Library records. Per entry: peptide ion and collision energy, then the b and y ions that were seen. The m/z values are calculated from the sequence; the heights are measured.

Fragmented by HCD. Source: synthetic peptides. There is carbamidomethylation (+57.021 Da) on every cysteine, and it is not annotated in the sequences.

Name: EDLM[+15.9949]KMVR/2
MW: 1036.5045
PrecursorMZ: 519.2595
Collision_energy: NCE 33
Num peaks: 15
175.119 58 y1
245.077 49 b2
267.165 6 y4^2+
274.187 30 y2
340.683 28 y5^2+
358.161 16 b3
397.225 63 y6^2+
405.228 81 y3
454.738 28 y7^2+
505.196 3 b4
533.323 100 y4
680.358 33 y5
764.332 1 b6
793.442 12 y6
863.400 3 b7

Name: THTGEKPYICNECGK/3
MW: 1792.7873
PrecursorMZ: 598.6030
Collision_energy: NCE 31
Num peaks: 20
147.113 24 y1
204.134 18 y2
239.114 100 b2
340.162 10 b3
364.165 22 y3
457.722 6 b8^2+
493.208 8 y4
514.264 6 b9^2+
526.226 10 b5
570.744 18 y9^2+
607.250 12 y5
634.792 10 y10^2+
654.321 8 b6
727.824 12 y12^2+
767.281 40 y6
778.348 62 y13^2+
824.348 6 b14^2+
880.365 28 y7
1043.428 10 y8
1140.481 48 y9

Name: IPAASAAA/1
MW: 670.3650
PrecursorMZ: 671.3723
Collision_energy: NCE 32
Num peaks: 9
161.092 7 y2
211.144 74 b2
232.129 12 y3
282.181 69 b3
353.218 81 b4
440.250 56 b5
511.287 76 b6
558.288 100 y7
582.325 46 b7

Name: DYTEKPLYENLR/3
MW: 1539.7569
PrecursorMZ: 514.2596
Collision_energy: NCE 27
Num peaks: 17
175.119 4 y1
279.098 20 b2
288.203 2 y2
347.680 6 y5^2+
380.145 3 b3
402.246 11 y3
452.748 9 y7^2+
516.795 29 y8^2+
531.289 20 y4
581.317 11 y9^2+
631.841 100 y10^2+
694.352 15 y5
713.372 2 y11^2+
807.436 3 y6
847.420 3 b7
904.489 41 y7
1032.584 2 y8

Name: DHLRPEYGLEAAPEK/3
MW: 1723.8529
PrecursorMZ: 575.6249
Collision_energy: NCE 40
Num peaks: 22
127.050 2 b2^2+
147.113 100 y1
187.108 22 y3^2+
253.093 15 b2
258.145 30 y5^2+
261.643 4 b4^2+
276.155 19 y2
366.177 12 b3
373.208 82 y3
444.245 15 y4
456.222 4 b7^2+
484.733 27 b8^2+
515.282 10 y5
522.278 7 b4
541.275 12 b9^2+
605.796 10 b10^2+
644.325 9 y6
736.891 6 y13^2+
748.374 12 b6
968.458 20 b8
1081.542 8 b9
1210.585 4 b10

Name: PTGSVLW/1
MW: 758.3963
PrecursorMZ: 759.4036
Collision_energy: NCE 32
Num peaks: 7
199.108 24 b2
205.097 12 y1
256.129 40 b3
318.181 26 y2
343.161 100 b4
442.230 86 b5
555.314 56 b6

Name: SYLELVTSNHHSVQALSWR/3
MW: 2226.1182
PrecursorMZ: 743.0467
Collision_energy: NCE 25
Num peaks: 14
251.103 38 b2
364.187 15 b3
493.229 23 b4
606.313 15 b5
684.831 8 b12^2+
705.382 8 b6
711.355 31 y12^2+
734.365 46 b13^2+
760.410 8 y6
761.879 100 y13^2+
811.413 100 y14^2+
867.955 77 y15^2+
932.477 92 y16^2+
989.019 69 y17^2+

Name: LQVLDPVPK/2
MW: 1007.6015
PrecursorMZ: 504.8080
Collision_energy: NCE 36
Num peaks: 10
147.113 7 y1
242.150 46 b2
244.166 100 y2
341.218 7 b3
343.234 2 y3
440.287 45 y4
555.314 6 y5
668.398 9 y6
767.466 23 y7
895.525 2 y8

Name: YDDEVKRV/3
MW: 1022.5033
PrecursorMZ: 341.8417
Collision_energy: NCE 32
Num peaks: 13
118.086 3 y1
201.645 4 y3^2+
251.179 13 y4^2+
274.187 32 y2
279.098 4 b2
315.700 6 y5^2+
373.214 28 y6^2+
394.124 3 b3
402.282 100 y3
430.727 30 y7^2+
501.351 70 y4
630.393 40 y5
745.420 6 y6

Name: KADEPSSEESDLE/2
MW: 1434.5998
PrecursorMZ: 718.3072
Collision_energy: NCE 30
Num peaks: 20
148.060 43 y1
200.139 3 b2
261.145 35 y2
315.166 7 b3
358.167 2 b7^2+
422.688 4 b8^2+
444.209 28 b4
463.203 2 y4
487.209 9 b9^2+
530.725 3 b10^2+
588.239 5 b11^2+
628.294 10 b6
644.781 2 b12^2+
715.326 9 b7
844.368 28 b8
973.411 20 b9
992.405 5 y9
1060.443 8 b10
1175.470 100 b11
1288.554 16 b12